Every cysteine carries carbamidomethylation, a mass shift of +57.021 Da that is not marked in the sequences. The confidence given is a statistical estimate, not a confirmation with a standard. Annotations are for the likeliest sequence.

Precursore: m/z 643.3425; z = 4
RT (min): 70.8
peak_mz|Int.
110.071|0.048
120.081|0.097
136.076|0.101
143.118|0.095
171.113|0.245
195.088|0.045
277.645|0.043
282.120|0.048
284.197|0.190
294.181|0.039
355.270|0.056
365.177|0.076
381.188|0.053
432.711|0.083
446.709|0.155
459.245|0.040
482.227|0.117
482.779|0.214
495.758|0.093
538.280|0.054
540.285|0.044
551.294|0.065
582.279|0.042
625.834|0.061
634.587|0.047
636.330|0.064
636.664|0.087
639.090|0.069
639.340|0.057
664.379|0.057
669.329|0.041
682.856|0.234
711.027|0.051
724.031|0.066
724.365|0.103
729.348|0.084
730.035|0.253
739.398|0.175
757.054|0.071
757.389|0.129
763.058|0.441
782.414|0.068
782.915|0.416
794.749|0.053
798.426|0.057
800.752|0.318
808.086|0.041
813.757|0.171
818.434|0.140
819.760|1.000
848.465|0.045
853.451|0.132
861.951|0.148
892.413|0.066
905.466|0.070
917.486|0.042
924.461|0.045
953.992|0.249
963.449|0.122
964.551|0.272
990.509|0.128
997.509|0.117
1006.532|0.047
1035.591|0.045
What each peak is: {"294.181": "y2", "540.285": "y4", "669.329": "y5", "782.414": "y6", "853.451": "y7", "990.509": "y8", "495.758": "y8^2+", "625.834": "y10^2+", "682.856": "y11^2+", "739.398": "y12^2+", "782.915": "y13^2+", "818.434": "y14^2+", "861.951": "y15^2+", "905.466": "y16^2+", "953.992": "y17^2+", "636.330": "y17^3+", "997.509": "y18^2+", "711.027": "y19^3+", "730.035": "y20^3+", "763.058": "y21^3+", "800.752": "y22^3+", "819.760": "y23^3+", "171.113": "b2", "284.197": "b3", "664.379": "b7", "848.465": "b9", "1006.532": "b11", "917.486": "b10-H2O", "459.245": "b10-H2O^2+", "538.280": "b12-H2O^2+", "143.118": "a2", "639.090": "precursor-NH3^4+", "195.088": "internal GH", "282.120": "internal GHS", "381.188": "internal VGHS", "110.071": "imm. H", "120.081": "imm. F", "636.664": "y17^3+ iso1", "639.340": "precursor-NH3^4+ iso1"}
Shortlist:
  LGLVGHSPSSASLNFLHALEVM[Oxidation]FK	0.99
Mods: oxidation on M22
Mass error: +1.8 ppm
Bonds covered: 20 of 23
Measured neutral mass: 2569.341 Da

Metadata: Species sampled: Homo sapiens. The sample: clinical group: histologically normal; time: adult; material: adrenal gland; extract: SDS-PAGE gel protein fractionation; method: gel fractionation, LTQ Orbitrap Velos; fraction: 18. The sample was digested using trypsin. Peptides were fragmented with HCD.